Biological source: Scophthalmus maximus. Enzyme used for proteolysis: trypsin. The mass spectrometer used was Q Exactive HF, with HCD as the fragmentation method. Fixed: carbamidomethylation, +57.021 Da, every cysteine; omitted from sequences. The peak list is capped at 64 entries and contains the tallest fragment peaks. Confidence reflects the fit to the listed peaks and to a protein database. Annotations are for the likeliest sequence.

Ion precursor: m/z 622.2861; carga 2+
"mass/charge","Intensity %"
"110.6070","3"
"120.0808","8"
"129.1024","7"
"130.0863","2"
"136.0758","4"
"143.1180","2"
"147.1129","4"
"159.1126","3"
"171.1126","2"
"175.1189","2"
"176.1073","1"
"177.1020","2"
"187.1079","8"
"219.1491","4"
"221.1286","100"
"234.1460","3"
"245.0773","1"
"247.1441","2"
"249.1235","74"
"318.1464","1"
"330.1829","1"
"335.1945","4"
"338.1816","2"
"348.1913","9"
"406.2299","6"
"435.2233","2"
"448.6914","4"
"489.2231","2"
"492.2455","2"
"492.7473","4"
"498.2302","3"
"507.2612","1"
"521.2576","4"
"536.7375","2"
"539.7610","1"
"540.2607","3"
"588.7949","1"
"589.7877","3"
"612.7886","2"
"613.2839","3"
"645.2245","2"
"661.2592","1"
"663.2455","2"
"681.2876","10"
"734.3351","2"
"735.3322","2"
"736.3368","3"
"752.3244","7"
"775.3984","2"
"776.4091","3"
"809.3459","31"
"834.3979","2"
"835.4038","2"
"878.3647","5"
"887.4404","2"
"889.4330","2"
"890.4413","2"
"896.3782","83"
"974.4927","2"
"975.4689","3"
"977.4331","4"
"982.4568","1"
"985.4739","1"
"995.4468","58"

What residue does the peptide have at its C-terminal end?
Lysine, K.

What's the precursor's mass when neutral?
From (m/z − 1.00728) × 2 we get 1242.558 Da.

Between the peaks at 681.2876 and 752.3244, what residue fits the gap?
The difference is 71.0368, which corresponds to alanine (A), residue mass 71.0371.

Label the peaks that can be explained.
147.11 -> y1+, 234.15 -> y2+, 335.19 -> y3+, 406.23 -> y4+, 521.26 -> y5+, 681.29 -> y6+, 752.32 -> y7+, 809.35 -> y8+, 896.38 -> y9+, 448.69 -> y9++, 995.45 -> y10+, 498.23 -> y10++, 249.12 -> b2+, 348.19 -> b3+, 435.22 -> b4+, 492.25 -> b5+, 129.10 -> y1-H2O+, 130.09 -> y1-NH3+, 878.36 -> y9-H2O+, 977.43 -> y10-H2O+, 489.22 -> y10-H2O++, 330.18 -> b3-H2O+, 221.13 -> a2+, 613.28 -> p-H2O++, 159.11 -> int VS-CO, 187.11 -> int VS, 219.15 -> int FV-CO, 247.14 -> int FV, 120.08 -> immonium F

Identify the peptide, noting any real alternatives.
TFVSGACDATSK 0.99

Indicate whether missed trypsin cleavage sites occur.
The peptide contains none.

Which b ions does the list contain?
b2, b3, b4 and b5.

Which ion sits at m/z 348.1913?
The ion observed at m/z 348.1913 is b3+. It represents the first 3 residues (TFV), charge 1+.

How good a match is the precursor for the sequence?
The theoretical value, m/z 622.2848, yields a relative error of +2.1 ppm.